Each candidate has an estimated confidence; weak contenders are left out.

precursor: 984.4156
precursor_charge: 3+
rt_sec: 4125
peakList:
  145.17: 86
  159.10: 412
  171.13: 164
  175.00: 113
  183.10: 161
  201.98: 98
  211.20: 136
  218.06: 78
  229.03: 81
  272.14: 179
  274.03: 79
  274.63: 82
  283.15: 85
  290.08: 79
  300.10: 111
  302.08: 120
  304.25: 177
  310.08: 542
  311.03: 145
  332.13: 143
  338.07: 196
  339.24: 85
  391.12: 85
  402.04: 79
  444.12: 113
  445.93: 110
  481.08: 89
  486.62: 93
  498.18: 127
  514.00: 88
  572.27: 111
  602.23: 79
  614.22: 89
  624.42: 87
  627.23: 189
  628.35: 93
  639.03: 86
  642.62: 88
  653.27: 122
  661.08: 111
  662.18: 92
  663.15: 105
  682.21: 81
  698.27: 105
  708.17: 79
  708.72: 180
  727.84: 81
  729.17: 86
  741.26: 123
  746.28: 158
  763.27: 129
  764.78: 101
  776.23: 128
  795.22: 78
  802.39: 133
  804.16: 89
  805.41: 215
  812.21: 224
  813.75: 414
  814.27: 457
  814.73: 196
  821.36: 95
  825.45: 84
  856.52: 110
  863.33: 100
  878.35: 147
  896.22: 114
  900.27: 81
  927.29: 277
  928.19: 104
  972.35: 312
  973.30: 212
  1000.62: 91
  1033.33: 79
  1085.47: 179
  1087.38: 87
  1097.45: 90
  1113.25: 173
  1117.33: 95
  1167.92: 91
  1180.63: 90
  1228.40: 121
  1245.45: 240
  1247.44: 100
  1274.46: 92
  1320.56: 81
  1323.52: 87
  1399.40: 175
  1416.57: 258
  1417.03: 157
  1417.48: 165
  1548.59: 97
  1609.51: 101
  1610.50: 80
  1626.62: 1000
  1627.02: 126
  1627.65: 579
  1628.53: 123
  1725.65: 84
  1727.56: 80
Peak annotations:
* 304.25 = y2
* 627.23 = y5
* 698.27 = y6
* 812.21 = y7
* 972.35 = y8
* 486.62 = y8²⁺
* 1085.47 = y9
* 1245.45 = y10
* 1416.57 = y12
* 708.72 = y12²⁺
* 1626.62 = y14
* 814.27 = y14²⁺
* 1725.65 = y15
* 863.33 = y15²⁺
* 338.07 = b2
* 498.18 = b3
* 741.26 = b6
* 927.29 = b8
* 1113.25 = b9
* 795.22 = y7-NH3
* 1228.40 = y10-NH3
* 310.08 = a2
* 175.00 = b1 or y1
* 159.10 = immonium W
* 628.35 = y5 iso1
* 928.19 = b8 iso1
* 973.30 = y8 iso1
Candidates:
  [Carbamyl]-MYC[Carbamidomethyl]GADGEWLVPIGNC[Carbamidomethyl]LC[Carbamidomethyl]NAGHEER	85%
Molecular formula: C122H183N37O41S4
Monoisotopic mass: 2950.2255 Da
Error: -0.2 ppm
Bonds covered: 15 of 24
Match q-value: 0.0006
Residues the ladder does not order: M1-Y2, G4-D6, G7-E8, P12-I13, G14-N15, G21-E23, E24-R25

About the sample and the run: The digesting enzyme was trypsin. Fragmentation was done with HCD. Fragment masses are of low resolution, good to about 0.5 m/z.